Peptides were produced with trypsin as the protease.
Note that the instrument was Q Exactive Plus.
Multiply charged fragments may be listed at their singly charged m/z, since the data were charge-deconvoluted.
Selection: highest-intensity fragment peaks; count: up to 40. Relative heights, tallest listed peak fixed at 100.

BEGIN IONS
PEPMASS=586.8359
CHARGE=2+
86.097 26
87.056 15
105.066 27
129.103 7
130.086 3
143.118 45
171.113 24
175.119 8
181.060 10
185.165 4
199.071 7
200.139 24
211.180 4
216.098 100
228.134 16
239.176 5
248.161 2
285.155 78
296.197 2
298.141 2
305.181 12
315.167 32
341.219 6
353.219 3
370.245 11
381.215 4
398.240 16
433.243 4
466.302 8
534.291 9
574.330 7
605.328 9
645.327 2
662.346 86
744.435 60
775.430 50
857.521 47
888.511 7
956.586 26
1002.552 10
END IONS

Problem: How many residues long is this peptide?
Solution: The peptide has 12 residues.

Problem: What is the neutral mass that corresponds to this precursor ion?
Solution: 1171.657 Da, calculated as (m/z − 1.00728) × 2.

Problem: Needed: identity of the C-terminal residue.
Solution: It is lysine (K).

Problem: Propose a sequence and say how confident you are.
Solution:
- GINLLGATQGTK (confidence 0.99)

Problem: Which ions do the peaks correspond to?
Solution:
* 86.10 = imm(L/I)
* 87.06 = imm(N)
* 129.10 = y1-H2O
* 130.09 = y1-NH3
* 143.12 = a2
* 171.11 = b2
* 200.14 = int. IN-CO
* 228.13 = int. IN
* 248.16 = y2
* 285.16 = b3
* 305.18 = y3
* 341.22 = int. INL
* 370.25 = a4
* 381.22 = b4-NH3
* 398.24 = b4
* 433.24 = y4
* 534.29 = y5
* 605.33 = y6
* 645.33 = y7-NH3
* 662.35 = y7
* 775.43 = y8
* 888.51 = y9
* 1002.55 = y10

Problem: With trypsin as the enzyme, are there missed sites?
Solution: No, none.

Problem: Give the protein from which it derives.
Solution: Putative NAD-dependent alcohol dehydrogenase (NVIE_018980, A0A060HSL0), residues 304 to 315.